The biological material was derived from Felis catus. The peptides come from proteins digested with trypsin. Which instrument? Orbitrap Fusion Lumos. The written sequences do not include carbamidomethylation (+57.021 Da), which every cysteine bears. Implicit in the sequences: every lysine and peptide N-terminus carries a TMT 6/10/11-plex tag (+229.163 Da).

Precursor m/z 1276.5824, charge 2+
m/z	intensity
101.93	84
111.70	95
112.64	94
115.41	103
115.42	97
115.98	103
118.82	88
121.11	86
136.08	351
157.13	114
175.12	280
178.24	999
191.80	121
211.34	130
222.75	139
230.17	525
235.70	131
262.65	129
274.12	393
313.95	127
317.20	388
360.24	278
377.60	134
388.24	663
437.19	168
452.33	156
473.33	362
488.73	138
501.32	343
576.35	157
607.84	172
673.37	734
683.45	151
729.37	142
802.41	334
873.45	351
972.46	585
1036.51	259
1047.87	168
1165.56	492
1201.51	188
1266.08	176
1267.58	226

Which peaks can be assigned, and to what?
y1	175.12
y5	729.37
y7	972.46
y9	1201.51
b1	317.20
b2	388.24
b3	501.32
b5	673.37
b6	802.41
b7	873.45
b8	1036.51
b9	1165.56
a2	360.24
a3	473.33
precursor-H2O++	1267.58
immonium Y	136.08
whole tag	230.17

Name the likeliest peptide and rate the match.
1. SALGDEAYEWNDNEMYLFR: near certain, 99%

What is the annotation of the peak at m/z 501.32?
m/z: 501.32 | Ion: b3 | Description: the first 3 residues (SAL), charge 1+

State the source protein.
Angiotensin-converting enzyme 2 (ACE2, Q56H28), residues 626 to 644 (shared; other genes: 1).